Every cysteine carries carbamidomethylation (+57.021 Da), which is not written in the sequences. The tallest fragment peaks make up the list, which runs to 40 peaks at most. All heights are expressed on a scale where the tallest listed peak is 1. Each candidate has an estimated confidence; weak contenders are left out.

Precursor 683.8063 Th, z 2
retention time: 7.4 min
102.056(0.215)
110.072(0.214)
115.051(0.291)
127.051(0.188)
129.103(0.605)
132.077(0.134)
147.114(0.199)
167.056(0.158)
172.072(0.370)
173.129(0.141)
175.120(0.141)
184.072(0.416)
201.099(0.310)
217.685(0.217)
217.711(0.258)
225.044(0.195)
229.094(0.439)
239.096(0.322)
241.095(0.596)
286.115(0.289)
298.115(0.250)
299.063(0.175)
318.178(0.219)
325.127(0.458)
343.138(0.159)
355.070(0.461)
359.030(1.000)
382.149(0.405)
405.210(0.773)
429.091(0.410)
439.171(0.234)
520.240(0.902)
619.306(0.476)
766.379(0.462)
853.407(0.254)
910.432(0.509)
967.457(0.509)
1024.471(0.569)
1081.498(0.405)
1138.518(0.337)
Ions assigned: [(115.051, "b2+"), (129.103, "y1-H2O+"), (147.114, "y1+"), (172.072, "b3+"), (201.099, "a4+"), (229.094, "b4+"), (286.115, "b5+"), (318.178, "y3+"), (325.127, "b6-H2O+"), (343.138, "b6+"), (382.149, "b7-H2O+"), (405.210, "y4+"), (439.171, "b8-H2O+"), (520.240, "y5+"), (619.306, "y6+"), (766.379, "y7+"), (853.407, "y8+"), (910.432, "y9+"), (967.457, "y10+"), (1024.471, "y11+"), (1081.498, "y12+"), (1138.518, "y13+")]
Best match: GGGGGGGGGSFVDSGNK (confident)
Calculated monoisotopic mass: 1365.5909 Da | Intensity explained: 63% | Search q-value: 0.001 | Precursor neutral mass: 1365.598 Da | Order not fixed by the main ion series: G15-N16

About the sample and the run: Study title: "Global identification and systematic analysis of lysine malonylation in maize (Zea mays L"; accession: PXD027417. The specimen is from Zea mays. Experimental condition: strain: Qingnong-11; material: young leaves; time: four-leaf stage; setting: greenhouse, 25 °C; extract: anti-malonyllysine antibody enrichment of tryptic peptides. The protease here was trypsin. Fragmentation by HCD; spectra measured on Q Exactive Plus.